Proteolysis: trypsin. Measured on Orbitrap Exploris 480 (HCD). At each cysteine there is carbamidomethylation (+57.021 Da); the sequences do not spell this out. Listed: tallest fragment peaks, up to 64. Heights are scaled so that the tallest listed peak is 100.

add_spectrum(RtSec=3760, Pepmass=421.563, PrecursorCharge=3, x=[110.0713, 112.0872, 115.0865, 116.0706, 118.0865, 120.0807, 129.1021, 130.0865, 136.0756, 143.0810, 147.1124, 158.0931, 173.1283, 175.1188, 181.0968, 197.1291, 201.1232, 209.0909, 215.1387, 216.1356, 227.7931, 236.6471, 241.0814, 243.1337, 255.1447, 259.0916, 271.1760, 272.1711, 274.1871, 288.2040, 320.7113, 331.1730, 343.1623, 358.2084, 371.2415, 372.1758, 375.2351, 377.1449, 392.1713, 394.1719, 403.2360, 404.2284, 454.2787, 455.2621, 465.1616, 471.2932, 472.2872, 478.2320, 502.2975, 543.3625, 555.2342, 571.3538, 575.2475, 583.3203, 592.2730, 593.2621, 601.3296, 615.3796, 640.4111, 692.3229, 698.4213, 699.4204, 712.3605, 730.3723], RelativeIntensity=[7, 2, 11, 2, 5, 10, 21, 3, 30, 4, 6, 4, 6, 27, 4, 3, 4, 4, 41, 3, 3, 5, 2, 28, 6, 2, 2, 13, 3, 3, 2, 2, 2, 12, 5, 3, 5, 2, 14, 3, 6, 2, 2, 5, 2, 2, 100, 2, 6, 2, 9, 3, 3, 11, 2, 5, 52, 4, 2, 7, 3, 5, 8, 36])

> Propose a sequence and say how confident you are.
VKGEYDVTVPR (99%)

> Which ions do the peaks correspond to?
  472.2872 y4+
  136.0756 immonium Y
  175.1188 y1+
  272.1711 y2+
  692.3229 b6+
  255.1447 y2-NH3+
  455.2621 y4-NH3+
  371.2415 y3+
  236.6471 y4++
  158.0931 y1-NH3+
  571.3538 y5+
  112.0872 immonium R-NH3
  454.2787 y4-H2O+
  478.2320 int. KGEY
  465.1616 int. GEYD